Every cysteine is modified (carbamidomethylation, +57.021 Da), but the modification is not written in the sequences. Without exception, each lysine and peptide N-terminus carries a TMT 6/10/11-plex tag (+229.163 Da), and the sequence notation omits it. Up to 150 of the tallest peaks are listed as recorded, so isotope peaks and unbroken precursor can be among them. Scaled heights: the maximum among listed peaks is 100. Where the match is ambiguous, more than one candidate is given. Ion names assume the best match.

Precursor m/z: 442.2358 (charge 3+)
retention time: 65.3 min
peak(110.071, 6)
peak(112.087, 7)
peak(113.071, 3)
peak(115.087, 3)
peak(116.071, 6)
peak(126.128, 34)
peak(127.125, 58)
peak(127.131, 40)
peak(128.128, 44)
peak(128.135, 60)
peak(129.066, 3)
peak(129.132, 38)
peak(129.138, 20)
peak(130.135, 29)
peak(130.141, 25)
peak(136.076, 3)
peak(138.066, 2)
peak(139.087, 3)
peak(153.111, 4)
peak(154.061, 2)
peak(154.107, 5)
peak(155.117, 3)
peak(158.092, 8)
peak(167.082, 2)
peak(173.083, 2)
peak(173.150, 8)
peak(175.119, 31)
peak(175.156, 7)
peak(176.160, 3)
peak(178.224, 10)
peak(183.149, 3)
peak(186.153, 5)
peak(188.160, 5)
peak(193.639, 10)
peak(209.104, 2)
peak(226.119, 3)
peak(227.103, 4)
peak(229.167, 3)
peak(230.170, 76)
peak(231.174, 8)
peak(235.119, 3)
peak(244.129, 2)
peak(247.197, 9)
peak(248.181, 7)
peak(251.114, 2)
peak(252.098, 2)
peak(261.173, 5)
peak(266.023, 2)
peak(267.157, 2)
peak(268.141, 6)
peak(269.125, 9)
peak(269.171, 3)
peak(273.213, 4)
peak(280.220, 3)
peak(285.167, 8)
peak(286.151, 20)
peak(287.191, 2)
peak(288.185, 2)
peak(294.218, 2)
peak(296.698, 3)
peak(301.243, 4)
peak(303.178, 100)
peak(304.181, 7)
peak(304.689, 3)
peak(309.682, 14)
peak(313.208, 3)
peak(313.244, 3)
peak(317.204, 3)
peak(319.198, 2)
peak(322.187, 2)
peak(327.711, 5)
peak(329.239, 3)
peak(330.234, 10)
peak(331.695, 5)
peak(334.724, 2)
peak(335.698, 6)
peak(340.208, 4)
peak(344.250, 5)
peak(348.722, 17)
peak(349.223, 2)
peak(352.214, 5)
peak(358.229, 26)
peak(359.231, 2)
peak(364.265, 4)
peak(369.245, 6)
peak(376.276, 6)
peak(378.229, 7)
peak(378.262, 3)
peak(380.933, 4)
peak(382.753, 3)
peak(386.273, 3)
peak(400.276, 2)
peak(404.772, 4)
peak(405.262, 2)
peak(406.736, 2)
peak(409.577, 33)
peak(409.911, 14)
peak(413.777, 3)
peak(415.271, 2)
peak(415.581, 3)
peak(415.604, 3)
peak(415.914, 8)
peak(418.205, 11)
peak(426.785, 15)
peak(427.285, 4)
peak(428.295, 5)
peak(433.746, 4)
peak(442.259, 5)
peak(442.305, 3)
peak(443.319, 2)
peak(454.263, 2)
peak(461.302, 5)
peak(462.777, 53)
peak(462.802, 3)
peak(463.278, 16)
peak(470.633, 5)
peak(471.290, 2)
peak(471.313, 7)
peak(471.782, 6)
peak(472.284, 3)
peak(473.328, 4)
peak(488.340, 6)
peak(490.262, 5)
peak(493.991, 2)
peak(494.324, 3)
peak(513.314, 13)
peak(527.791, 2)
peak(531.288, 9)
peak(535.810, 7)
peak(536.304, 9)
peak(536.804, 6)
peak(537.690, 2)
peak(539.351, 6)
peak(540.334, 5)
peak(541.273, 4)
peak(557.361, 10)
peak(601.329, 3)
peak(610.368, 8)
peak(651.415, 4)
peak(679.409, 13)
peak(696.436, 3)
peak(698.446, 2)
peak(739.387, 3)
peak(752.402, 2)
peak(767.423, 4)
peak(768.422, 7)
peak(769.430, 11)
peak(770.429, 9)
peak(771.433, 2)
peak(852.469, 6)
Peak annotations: 303.178 y2 | 230.170 whole tag | 128.135 reporter | 127.125 reporter | 462.777 b6-H3PO4++ | 128.128 reporter | 127.131 reporter | 129.132 reporter | 126.128 reporter | 409.577 parent-H3PO4+++ | 175.119 y1 | 130.135 reporter | 358.229 b1 | 130.141 reporter | 129.138 reporter | 286.151 y2-NH3 | 348.722 b4-H3PO4++ | 463.278 b6-H3PO4++ 13C | 409.911 parent-H3PO4+++ 13C | 418.205 y3 | 330.234 a1 | 531.288 y4 | 285.167 y2-H2O | 231.174 whole tag 13C | 158.092 y1-NH3 | 112.087 Imm-R-NH3 | 304.181 y2 13C | 471.313 b2 | 540.334 b3-H3PO4 | 696.436 b4-H3PO4 | 359.231 b1 13C | 405.262 b5-H3PO4++ | 349.223 b4-H3PO4++ 13C
Rank 1: QLS(ph)RIDQR, probability 0.99
PTMs: phosphorylation on S3
Monoisotopic mass: 1323.6863 Da
Share of listed intensity explained: 61%
Bond coverage: 6 of 7
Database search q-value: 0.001
Protein match: Pre-rRNA-processing protein TSR1 homolog (Tsr1, Q5SWD9)
Protein's organism: Mus musculus

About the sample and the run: Sample species: Mus musculus. Conditions of this sample: strain: mouse embryonic fibroblasts; material: cells; medium: 25 mM glucose medium; extract: Fe-NTA phosphopeptide enrichment; mixed genotypes: IRE1 knockout and IRE1 knockout with IRE1-HA re-expression. The enzyme used for digestion was trypsin. Mass spectrometer: Orbitrap Fusion Lumos. Fragmentation method: HCD.